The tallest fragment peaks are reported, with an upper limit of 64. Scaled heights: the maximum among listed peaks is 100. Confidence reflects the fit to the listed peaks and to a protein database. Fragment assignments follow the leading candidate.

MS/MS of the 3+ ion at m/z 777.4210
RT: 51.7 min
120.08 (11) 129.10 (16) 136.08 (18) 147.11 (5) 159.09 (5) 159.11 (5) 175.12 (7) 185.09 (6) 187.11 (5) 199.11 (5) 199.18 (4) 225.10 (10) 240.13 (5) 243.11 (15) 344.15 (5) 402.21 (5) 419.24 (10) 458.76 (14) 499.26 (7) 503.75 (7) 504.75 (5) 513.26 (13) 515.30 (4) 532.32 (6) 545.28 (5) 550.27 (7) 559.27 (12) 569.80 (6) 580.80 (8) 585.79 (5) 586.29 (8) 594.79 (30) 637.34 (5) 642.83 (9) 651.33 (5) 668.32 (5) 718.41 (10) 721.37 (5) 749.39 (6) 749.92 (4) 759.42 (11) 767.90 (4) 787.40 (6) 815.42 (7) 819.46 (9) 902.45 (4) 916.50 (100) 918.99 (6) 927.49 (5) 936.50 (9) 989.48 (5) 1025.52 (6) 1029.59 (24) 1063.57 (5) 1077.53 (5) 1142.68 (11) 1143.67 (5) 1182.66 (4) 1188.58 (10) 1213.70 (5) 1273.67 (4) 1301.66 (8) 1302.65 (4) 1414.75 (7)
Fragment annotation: y(1) 175.12, y(3) 419.24, y(4) 532.32, y(5) 718.41, y(6) 819.46, y(7) 916.50, y(7)²⁺ 458.76, y(8) 1029.59, y(8)²⁺ 515.30, y(9) 1142.68, y(10) 1213.70, b(7) 815.42, b(8) 902.45, b(9) 989.48, b(10)²⁺ 559.27, b(11) 1188.58, b(11)²⁺ 594.79, b(12) 1301.66, b(12)²⁺ 651.33, b(13) 1414.75, y(3)-NH3 402.21, y(13)-NH3²⁺ 749.92, b(2)-H2O 243.11, b(10)-H2O²⁺ 550.27, b(11)-H2O²⁺ 585.79, b(11)-NH3²⁺ 586.29, b(12)-NH3²⁺ 642.83, a(12) 1273.67, int. VS-CO 159.11, int. VS 187.11, int. PT 199.11, immonium F 120.08, immonium Y 136.08, immonium W 159.09
Hits:
1. YPRQGNVSSQAILPTWLPFR (confidence 0.99)
PTMs: none | Chemical formula: C108H164N30O28 | Theoretical neutral mass: 2329.2331 Da | Precursor error: +3.4 ppm | Intensity explained: 67% | Measured neutral mass: 2329.241 Da | Residues the ladder does not order: Y1-V7, P18-F19

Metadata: Experimental condition: run type: standard. For these spectra the fragmentation method was HCD. Material: synthetic peptides.